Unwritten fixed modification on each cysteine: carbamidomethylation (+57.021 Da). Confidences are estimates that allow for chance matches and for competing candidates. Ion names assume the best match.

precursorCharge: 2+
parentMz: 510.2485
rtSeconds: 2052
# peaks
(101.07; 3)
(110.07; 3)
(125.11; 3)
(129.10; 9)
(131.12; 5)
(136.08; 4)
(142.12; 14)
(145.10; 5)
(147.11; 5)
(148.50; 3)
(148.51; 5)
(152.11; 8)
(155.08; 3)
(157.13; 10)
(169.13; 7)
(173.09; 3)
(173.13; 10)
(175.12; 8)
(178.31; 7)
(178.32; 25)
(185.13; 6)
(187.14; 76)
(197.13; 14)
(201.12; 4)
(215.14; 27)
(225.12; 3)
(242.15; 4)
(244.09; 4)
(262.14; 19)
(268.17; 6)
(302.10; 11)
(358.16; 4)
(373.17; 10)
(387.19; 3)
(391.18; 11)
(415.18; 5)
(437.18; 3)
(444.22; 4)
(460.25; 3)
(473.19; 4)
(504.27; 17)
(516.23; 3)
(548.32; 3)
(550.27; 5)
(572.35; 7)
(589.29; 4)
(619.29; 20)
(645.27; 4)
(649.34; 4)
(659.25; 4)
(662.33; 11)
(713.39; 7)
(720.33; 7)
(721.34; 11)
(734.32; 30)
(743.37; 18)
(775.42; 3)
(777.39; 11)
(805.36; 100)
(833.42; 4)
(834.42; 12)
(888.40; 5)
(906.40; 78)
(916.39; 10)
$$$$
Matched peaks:
y1+ +K 147.11
y2+ +D 262.14
y3+ +E 391.18
y4+ +L 504.27
y5+ +D 619.29
y6+ +D 734.32
y7+ +A 805.36
y8+ +T 906.40
b2+ +LT 215.14
b5+ +ADD 516.23
y1-H2O+ 129.10
y3-H2O+ 373.17
y8-H2O+ 888.40
b2-H2O+ 197.13
b3-H2O+ 268.17
a2+ 187.14
int. TA-CO 145.10
int. TA-H2O 155.08
int. TA 173.09
int. ADD 302.10
int. DLE 358.16
int. ADDL 415.18
int. DDLE 473.19
Peptide call: LTADDLEDK, probability 99%
Theoretical neutral mass: 1018.4819 Da
Matched intensity: 63%
Residues whose order the peaks leave open: none

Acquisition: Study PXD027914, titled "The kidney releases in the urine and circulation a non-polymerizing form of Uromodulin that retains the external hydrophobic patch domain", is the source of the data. Sample details: organism: Homo sapiens; method: Orbitrap Fusion Lumos, trypsin digest, EThcD. The proteins were cleaved with trypsin. For these spectra the fragmentation method was HCD.